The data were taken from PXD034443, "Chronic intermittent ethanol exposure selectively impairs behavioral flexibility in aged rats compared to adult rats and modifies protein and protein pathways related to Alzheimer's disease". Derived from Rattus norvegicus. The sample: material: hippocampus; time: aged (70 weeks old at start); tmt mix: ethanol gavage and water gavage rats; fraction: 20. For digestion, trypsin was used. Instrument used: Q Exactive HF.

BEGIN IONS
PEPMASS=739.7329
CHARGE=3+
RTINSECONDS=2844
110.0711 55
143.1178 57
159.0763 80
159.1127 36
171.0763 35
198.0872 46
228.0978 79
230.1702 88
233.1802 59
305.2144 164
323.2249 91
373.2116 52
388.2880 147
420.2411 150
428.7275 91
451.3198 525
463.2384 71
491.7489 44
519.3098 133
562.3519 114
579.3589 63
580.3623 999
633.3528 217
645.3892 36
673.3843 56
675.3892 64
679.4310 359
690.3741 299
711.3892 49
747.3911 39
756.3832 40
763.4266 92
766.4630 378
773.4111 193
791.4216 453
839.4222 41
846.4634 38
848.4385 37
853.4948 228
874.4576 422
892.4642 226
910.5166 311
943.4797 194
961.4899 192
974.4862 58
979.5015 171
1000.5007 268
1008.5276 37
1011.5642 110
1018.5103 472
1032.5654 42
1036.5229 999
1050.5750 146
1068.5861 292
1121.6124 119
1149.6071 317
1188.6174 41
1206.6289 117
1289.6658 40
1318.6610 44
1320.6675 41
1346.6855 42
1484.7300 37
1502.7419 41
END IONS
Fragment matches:
- 451.3198: y1 +K[TMTpro]
- 580.3623: y2 +E
- 679.4310: y3 +V
- 766.4630: y4 +S
- 853.4948: y5 +S
- 910.5166: y6 +G
- 1011.5642: y7 +T
- 1068.5861: y8 +G
- 420.2411: b1 +[TMTpro]-D
- 519.3098: b2 +V
- 633.3528: b3 +N
- 690.3741: b4 +G
- 791.4216: b5 +T
- 892.4642: b6 +T
- 979.5015: b7 +S
- 1036.5229: b8 +G
- 1149.6071: b9 +I
- 1206.6289: b10 +G
- 562.3519: y2-18
- 1050.5750: y8-18
- 773.4111: b5-18
- 874.4576: b6-18
- 961.4899: b7-18
- 1018.5103: b8-18
- 1188.6174: b10-18
- 1289.6658: b11-18
- 1346.6855: b12-18
- 763.4266: a5
- 1008.5276: a8
- 1121.6124: a9
- 159.0763: GT internal
- 305.2144: intact tag
Candidate sequences:
  [TMTpro]-DVNGTTSGIGTGSSVEK[TMTpro] - 99%
Formula: C80[13C]14H159N21[15N]4O35
Intensity explained: 80%
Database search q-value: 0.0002
Neutral mass: 2216.177 Da